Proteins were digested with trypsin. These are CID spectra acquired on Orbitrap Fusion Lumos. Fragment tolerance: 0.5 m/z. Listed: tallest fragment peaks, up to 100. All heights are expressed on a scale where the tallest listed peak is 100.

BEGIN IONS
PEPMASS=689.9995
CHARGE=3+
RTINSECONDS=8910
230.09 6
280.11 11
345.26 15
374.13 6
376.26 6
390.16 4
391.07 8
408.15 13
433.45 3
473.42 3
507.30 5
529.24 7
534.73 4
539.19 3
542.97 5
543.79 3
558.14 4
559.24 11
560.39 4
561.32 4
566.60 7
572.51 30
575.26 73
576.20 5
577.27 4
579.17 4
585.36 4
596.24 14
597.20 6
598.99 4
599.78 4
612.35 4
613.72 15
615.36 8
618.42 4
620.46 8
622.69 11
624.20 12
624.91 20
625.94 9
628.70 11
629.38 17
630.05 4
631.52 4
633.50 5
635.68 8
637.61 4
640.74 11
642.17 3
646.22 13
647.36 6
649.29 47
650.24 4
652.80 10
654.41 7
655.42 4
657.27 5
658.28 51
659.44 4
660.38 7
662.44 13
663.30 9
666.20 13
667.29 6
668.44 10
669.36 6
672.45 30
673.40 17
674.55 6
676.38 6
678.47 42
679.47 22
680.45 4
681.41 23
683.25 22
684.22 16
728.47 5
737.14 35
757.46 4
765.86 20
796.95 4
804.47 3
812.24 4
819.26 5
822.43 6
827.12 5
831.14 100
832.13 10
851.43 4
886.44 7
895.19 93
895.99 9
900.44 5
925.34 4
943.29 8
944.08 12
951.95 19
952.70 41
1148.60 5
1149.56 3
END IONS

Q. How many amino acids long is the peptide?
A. It has 16 residues.

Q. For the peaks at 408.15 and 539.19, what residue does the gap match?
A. Spacing 131.04 -> methionine (M), residue mass 131.04.

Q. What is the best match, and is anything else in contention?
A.
1) [TMT6plex]-LLEGEESRLESGMQNM[Oxidation]: 0.99

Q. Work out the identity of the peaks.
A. 280.11 y2, 408.15 y3, 539.19 y4, 572.51 b8++, 585.36 b3, 596.24 y5, 597.20 y5 M+1, 628.70 b9++, 649.29 y11++, 666.20 y6-NH3, 667.29 y6-NH3 M+1, 683.25 y6, 737.14 b11++, 765.86 b12++, 812.24 y7, 831.14 b13++, 895.19 b14++, 900.44 b6, 925.34 y8, 951.95 b15++

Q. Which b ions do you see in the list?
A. b3, b6, b8, b9, b11, b12, b13, b14 and b15.